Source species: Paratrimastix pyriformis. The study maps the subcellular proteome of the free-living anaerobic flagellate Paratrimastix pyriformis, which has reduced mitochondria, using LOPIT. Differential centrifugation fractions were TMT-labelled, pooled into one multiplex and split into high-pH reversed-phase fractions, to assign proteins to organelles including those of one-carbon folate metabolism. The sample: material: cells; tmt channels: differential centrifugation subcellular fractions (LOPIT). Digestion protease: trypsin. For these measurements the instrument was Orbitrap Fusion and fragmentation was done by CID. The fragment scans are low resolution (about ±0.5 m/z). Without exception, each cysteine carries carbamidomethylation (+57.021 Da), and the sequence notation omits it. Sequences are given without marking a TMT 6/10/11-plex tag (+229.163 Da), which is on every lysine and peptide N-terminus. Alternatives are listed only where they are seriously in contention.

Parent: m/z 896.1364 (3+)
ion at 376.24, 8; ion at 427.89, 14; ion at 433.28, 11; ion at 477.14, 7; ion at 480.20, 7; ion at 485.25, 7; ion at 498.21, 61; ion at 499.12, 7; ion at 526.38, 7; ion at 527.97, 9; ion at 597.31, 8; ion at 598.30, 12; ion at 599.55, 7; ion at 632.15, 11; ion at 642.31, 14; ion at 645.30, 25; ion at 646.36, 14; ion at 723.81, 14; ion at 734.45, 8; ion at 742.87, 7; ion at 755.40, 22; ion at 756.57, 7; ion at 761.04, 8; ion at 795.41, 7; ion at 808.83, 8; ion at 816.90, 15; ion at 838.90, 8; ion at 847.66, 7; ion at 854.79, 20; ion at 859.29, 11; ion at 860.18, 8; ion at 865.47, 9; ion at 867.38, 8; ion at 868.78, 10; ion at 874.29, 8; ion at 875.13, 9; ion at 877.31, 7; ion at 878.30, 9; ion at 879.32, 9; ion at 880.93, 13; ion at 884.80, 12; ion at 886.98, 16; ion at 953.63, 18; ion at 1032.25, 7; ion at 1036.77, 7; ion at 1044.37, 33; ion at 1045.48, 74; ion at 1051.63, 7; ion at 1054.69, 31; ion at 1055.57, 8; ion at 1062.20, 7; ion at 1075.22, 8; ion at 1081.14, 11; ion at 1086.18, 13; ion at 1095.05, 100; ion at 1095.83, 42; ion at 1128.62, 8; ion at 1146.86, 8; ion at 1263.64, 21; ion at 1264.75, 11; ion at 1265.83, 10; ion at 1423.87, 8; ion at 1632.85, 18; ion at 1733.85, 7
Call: GAQVGLVVTPASNPDWMHVPPER - 99%
PTMs: only the fixed ones
Elemental formula: C117[13C]4H189N32[15N]O34S
Calculated monoisotopic mass: 2685.3900 Da
Intensity explained: 57%
Bonds covered: 12 of 22
Organism: Paratrimastix pyriformis
Measured neutral mass: 2685.387 Da
Order not shown by the fragments: G1-G5, P10-N13, P20-R23
Fragment assignments: [(427.89, "b7(2+)"), (433.28, "y7(2+)"), (480.20, "y4-H2O"), (498.21, "y4"), (499.12, "y4 13C"), (526.38, "y8(2+)"), (527.97, "b9(2+)"), (597.31, "y5"), (642.31, "b5"), (734.45, "y6"), (755.40, "b6"), (756.57, "b6 13C"), (761.04, "b14(2+)"), (816.90, "y14(2+)"), (854.79, "b7"), (865.47, "y7"), (867.38, "y15(2+)"), (953.63, "b8"), (1045.48, "b18(2+)"), (1054.69, "b9"), (1055.57, "b9 13C"), (1086.18, "b19-H2O(2+)"), (1095.05, "b19(2+)"), (1263.64, "y10"), (1264.75, "y10 13C"), (1423.87, "b13"), (1632.85, "y14"), (1733.85, "y15")]